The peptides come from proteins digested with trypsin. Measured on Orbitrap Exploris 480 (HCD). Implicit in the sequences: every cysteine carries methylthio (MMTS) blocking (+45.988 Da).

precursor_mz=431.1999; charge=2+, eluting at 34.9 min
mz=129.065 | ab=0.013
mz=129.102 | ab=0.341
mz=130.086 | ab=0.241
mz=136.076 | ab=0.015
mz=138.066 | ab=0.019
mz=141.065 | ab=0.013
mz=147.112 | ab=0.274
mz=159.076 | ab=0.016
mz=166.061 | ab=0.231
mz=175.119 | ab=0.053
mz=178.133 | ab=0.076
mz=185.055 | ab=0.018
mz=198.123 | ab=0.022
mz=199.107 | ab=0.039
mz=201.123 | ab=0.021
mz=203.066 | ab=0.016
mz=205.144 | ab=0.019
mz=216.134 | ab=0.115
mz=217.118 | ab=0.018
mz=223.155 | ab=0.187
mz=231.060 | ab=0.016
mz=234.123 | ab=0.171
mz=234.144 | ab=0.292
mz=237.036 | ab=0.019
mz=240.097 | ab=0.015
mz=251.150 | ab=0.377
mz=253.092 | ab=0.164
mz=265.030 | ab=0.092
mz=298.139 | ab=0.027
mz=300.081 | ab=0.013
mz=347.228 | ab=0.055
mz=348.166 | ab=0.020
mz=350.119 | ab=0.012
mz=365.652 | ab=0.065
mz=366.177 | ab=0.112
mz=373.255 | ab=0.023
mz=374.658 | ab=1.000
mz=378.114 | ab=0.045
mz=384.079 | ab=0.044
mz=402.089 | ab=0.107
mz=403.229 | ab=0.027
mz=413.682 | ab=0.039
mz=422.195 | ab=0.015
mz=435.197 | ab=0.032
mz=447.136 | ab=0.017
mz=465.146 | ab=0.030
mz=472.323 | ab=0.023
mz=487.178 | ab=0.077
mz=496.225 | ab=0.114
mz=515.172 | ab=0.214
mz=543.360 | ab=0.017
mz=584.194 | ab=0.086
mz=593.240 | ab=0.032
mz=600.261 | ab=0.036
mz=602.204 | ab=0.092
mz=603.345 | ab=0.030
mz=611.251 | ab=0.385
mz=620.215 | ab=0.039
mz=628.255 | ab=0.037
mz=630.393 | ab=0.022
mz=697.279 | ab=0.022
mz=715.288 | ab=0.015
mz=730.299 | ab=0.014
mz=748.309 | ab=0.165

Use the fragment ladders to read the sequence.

Charge 2+ and m/z 431.1999 put the neutral mass of the precursor at 860.385 Da.

y series, C-terminal end first, starting from the mass of water plus a proton (19.018):
y1 147.112: +128.094 = K
y2 234.144: +87.032 = S
y3 347.228: +113.084 = L/I
y4 496.225: +148.997 = C(+45.99)
y5 611.251: +115.026 = D
y6 748.309: +137.058 = H
Final y -> MH+: 113.08 = L/I

In the b series, reading runs from the N-terminus and begins at a proton (1.007):
b2 251.150: +250.143 = a gap that fits H + L/I (order open)
b3 366.177: +115.027 = D
b4 515.172: +148.995 = C(+45.99)
b5 628.255: +113.083 = L/I
b6 715.288: +87.033 = S
Gap between the last b ion and the whole peptide (MH+, less water): 128.09 = K

Peptide match LHDCLSK; calc. mass 860.388 Da. The masses do not tell L from I, so that choice is not read from the ladders.

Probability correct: 99%
Peaks accounted for:
mz,ion
147.112,y1
234.144,y2
347.228,y3
496.225,y4
611.251,y5
748.309,y6
374.658,y6(2+)
251.150,b2
366.177,b3
515.172,b4
628.255,b5
715.288,b6
129.102,y1-18
130.086,y1-17
216.134,y2-18
217.118,y2-17
593.240,y5-18
730.299,y6-18
365.652,y6-18(2+)
348.166,b3-18
697.279,b6-18
223.155,a2
487.178,a4
600.261,a5
422.195,p-18(2+)
201.123,internal LS
237.036,internal DC-28
253.092,internal HD
265.030,internal DC
350.119,internal CLS
378.114,internal DCL
402.089,internal HDC
465.146,internal DCLS